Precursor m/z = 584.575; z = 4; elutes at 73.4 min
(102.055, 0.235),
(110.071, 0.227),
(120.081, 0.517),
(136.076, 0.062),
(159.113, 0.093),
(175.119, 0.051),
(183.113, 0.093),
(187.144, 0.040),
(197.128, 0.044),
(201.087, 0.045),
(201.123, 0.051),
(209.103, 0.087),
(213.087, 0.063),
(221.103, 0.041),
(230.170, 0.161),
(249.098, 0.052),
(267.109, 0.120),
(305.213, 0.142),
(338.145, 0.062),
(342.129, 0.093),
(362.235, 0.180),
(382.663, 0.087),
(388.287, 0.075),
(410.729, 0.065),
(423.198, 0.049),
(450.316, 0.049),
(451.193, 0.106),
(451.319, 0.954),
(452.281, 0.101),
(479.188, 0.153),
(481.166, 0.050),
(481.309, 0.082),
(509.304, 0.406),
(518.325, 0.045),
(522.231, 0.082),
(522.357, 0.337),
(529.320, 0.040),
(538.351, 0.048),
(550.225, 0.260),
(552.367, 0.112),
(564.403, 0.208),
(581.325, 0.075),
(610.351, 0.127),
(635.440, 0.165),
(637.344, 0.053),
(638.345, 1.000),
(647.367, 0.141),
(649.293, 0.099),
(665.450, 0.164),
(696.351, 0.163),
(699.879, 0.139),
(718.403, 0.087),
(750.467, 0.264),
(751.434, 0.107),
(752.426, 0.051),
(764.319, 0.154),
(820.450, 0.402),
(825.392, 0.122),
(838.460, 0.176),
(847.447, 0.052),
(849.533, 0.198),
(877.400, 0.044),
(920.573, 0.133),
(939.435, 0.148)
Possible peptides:
  [+304.2071]-GFEISVPDEHAVDLAK[+304.2071] (confidence 0.99)
Mods: a TMTpro tag on the N-terminus and a TMTpro tag on K16; Elemental formula: C93[13C]14H169N21[15N]4O32; Bond coverage: 13 of 15; Peptide ends: one end was not made by the enzyme; Order not shown by the fragments: P7-E9
Marked peaks: Imm-E 102.06; Imm-H 110.07; Imm-F 120.08; IS-18 internal 183.11; VP internal 197.13; IS internal 201.12; HA internal 209.10; PD internal 213.09; EH-18 internal 249.10; EH internal 267.11; tag ion 305.21; EHA internal 338.15; PDE internal 342.13; b1 362.24; HAVD internal 423.20; y1 451.32; y6-17^2+ 452.28; PDEH internal 479.19; a2 481.31; b2 509.30; y2 522.36; y7^2+ 529.32; PDEHA internal 550.23; a3 610.35; y3 635.44; b3 638.35; PDEHAV internal 649.29; y10^2+ 699.88; y4 750.47; b4 751.43; b5-18 820.45; b5 838.46; y5 849.53; y6 920.57

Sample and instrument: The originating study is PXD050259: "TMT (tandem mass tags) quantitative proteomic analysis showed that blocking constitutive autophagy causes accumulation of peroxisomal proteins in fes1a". The sample was taken from Arabidopsis thaliana. The proteins underwent trypsin digestion. Instrument used: Q Exactive HF. Fragmentation used: HCD.